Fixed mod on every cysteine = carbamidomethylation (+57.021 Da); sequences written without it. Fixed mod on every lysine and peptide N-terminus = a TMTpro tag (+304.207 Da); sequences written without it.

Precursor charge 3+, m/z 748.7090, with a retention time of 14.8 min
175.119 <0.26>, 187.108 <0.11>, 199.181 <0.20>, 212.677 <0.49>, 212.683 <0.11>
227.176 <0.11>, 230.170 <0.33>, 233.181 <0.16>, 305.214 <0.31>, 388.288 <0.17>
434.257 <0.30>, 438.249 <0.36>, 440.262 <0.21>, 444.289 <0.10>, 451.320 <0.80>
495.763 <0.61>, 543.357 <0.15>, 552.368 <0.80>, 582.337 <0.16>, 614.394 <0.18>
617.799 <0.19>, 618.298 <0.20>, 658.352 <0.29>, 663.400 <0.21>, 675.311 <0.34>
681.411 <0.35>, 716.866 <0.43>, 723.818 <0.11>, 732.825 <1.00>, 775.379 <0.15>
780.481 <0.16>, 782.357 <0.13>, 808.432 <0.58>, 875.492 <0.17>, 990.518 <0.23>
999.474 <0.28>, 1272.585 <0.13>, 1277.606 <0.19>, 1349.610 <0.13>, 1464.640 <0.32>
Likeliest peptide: RVAEDDEDDDVETK
Reliability: secure, 99%
Mass error: +0.1 ppm
Share of listed intensity explained: 59%
Measured neutral mass: 2243.105 Da
Stretches of unproven order: R1-D5, E7-D8
Fragment annotation:
175.119 <0.26> ?, 187.108 <0.11> ?, 199.181 <0.20> ?, 212.677 <0.49> ?, 212.683 <0.11> ?
227.176 <0.11> ?, 230.170 <0.33> ?, 233.181 <0.16> ?, 305.214 <0.31> whole tag, 388.288 <0.17> ?
434.257 <0.30> ?, 438.249 <0.36> b5^2+, 440.262 <0.21> ?, 444.289 <0.10> ?, 451.320 <0.80> y1
495.763 <0.61> b6^2+, 543.357 <0.15> b2-NH3, 552.368 <0.80> y2, 582.337 <0.16> ?, 614.394 <0.18> b3-NH3
617.799 <0.19> b8^2+, 618.298 <0.20> b8^2+ iso1, 658.352 <0.29> ?, 663.400 <0.21> y3-H2O, 675.311 <0.34> b9^2+
681.411 <0.35> y3, 716.866 <0.43> ?, 723.818 <0.11> b10-H2O^2+, 732.825 <1.00> b10^2+, 775.379 <0.15> ?
780.481 <0.16> y4, 782.357 <0.13> b11^2+, 808.432 <0.58> ?, 875.492 <0.17> b5, 990.518 <0.23> b6
999.474 <0.28> ?, 1272.585 <0.13> ?, 1277.606 <0.19> ?, 1349.610 <0.13> b9, 1464.640 <0.32> b10

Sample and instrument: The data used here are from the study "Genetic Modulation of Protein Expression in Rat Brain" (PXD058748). Taxonomy: Rattus norvegicus. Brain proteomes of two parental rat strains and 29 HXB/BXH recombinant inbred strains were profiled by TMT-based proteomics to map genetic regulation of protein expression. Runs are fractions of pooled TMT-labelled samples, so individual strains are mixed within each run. Conditions of this sample: material: whole brain. Protease: trypsin. These are HCD spectra acquired on Orbitrap Fusion.